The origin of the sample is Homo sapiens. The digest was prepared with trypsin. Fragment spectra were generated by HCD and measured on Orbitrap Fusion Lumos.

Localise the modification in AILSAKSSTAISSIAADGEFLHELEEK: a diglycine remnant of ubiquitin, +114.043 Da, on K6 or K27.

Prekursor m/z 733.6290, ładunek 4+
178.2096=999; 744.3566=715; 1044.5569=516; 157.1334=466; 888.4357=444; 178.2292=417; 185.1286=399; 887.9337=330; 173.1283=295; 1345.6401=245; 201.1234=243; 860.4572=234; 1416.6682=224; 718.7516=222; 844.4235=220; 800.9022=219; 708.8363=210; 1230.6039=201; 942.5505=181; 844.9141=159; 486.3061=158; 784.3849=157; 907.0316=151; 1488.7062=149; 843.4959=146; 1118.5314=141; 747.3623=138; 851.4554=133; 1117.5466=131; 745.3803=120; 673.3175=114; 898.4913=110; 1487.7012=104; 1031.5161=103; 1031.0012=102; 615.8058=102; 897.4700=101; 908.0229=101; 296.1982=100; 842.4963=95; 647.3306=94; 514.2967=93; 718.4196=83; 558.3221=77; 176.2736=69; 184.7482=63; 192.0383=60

Compatible with y13^2 at 744.3566, y16^2 at 887.9337 and b10 at 1044.5569: K6. Not compatible: K27. K6 carries the modification: AILSAK(gg)SSTAISSIAADGEFLHELEEK.

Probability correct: 0.99
Peak labels: [(157.13, "a2"), (173.13, "int. LS-28"), (185.13, "b2"), (201.12, "int. LS"), (514.30, "int. LSAK(gg)"), (615.81, "y10^2"), (647.33, "y5"), (673.32, "y11^2"), (708.84, "y12^2"), (744.36, "y13^2"), (784.38, "y6"), (800.90, "y14^2"), (844.42, "y15^2"), (851.46, "b17^2"), (887.93, "y16^2"), (888.44, "y16^2 iso1"), (897.47, "y7"), (1044.56, "b10"), (1117.55, "y21^2"), (1230.60, "y10"), (1345.64, "y11"), (1416.67, "y12"), (1487.70, "y13"), (1488.71, "y13 iso1")]